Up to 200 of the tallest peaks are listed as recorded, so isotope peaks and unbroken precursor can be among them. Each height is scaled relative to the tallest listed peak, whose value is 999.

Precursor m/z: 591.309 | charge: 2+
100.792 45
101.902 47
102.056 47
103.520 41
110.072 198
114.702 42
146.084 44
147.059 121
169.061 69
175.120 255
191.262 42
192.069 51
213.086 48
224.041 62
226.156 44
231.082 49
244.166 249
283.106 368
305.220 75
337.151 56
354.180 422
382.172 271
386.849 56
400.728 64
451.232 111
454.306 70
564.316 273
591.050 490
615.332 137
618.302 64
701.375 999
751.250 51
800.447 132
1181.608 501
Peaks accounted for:
imm(E): 102.06
imm(H): 110.07
b2: 169.06
y1: 175.12
b3: 283.11
a4: 354.18
b4: 382.17
y6++: 400.73
y3: 451.23
y4: 564.32
b6: 618.30
y5: 701.38
y6: 800.45
p: 1181.61
Candidates:
1. (pyro)-QGNVVHLFER, confident
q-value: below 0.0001; Protein: Pyruvate carboxylase (pyc, Q9KWU4); Taxon: Bacillus subtilis; Residues the ladder does not order: Q1-G2, F8-E9

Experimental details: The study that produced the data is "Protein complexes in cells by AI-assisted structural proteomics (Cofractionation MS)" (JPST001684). The sample is from Bacillus subtilis subsp. subtilis str. 168. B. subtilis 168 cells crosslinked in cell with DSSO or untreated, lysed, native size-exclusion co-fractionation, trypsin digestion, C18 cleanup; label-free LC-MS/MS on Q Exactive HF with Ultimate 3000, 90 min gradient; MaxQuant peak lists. The sample: strain: 168. Proteolytic enzyme: trypsin.